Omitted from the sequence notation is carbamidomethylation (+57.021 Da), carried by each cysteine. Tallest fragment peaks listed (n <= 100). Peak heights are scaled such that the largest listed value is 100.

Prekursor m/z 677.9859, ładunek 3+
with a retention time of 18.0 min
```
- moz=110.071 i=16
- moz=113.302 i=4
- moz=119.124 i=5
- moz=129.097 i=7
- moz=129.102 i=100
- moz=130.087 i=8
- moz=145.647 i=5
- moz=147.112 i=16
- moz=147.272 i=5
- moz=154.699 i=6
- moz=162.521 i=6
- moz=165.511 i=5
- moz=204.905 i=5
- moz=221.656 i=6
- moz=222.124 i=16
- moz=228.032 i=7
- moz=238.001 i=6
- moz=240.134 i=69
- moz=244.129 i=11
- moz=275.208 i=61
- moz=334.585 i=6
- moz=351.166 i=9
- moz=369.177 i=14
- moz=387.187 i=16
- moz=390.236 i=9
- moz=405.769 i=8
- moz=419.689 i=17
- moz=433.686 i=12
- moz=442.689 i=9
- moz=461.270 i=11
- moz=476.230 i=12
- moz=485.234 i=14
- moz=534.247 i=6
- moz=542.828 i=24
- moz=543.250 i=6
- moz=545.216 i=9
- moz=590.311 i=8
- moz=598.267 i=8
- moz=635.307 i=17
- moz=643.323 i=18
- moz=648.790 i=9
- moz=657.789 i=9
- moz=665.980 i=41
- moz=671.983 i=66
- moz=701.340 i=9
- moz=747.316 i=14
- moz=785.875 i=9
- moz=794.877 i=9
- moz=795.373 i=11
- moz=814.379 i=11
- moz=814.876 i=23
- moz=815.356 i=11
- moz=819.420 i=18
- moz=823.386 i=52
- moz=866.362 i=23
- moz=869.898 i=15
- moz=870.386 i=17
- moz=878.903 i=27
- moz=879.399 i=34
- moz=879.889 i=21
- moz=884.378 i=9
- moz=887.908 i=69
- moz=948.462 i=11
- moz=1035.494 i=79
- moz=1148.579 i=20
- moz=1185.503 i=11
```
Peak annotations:
| m/z | ion |
|---|---|
| 110.07 | H immonium |
| 129.10 | y1-H2O |
| 130.09 | y1-NH3 |
| 147.11 | y1 |
| 240.13 | b2-H2O |
| 244.13 | internal DK |
| 275.21 | y2 |
| 369.18 | b3-H2O |
| 387.19 | b3 |
| 390.24 | y3 |
| 433.69 | b8-H2O^2 |
| 442.69 | b8^2 |
| 461.27 | y4 |
| 590.31 | y5 |
| 598.27 | b11-H2O^2 |
| 643.32 | y11^2 |
| 648.79 | b12-H2O^2 |
| 657.79 | b12^2 |
| 671.98 | precursor-H2O^3 |
| 701.34 | y6-NH3 |
| 747.32 | b7 |
| 785.88 | y14-H2O^2 |
| 794.88 | y14^2 |
| 795.37 | y14^2 iso1 |
| 814.38 | y15-H2O^2 |
| 814.88 | y15-NH3^2 |
| 819.42 | y7 |
| 823.39 | y15^2 |
| 866.36 | b8-H2O |
| 878.90 | y16-H2O^2 |
| 879.40 | y16-NH3^2 |
| 884.38 | b8 |
| 887.91 | y16^2 |
| 948.46 | y8 |
| 1035.49 | y9 |
| 1148.58 | y10 |
Plausible peptides:
1. EKEGSTDHLSETQEADKK [0.99]
Calculated mass: 2030.9393 Da
Mass error: -1.7 ppm
Share of listed intensity explained: 73%
Bond coverage: 14 of 17
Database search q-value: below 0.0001
From protein: Membrane protein insertase YidC (yidC, A0A2D3L8E2)
Species: Prevotella intermedia
Measured neutral mass: 2030.936 Da
Residues whose order the peaks leave open: E1-K2, S5-D7

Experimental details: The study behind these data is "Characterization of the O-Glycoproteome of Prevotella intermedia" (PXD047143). The sample material stems from Prevotella intermedia ATCC 25611 = DSM 20706. Recorded for this sample: strain: ATCC 25611. The sample was digested using trypsin. Data were collected on Orbitrap Fusion Lumos.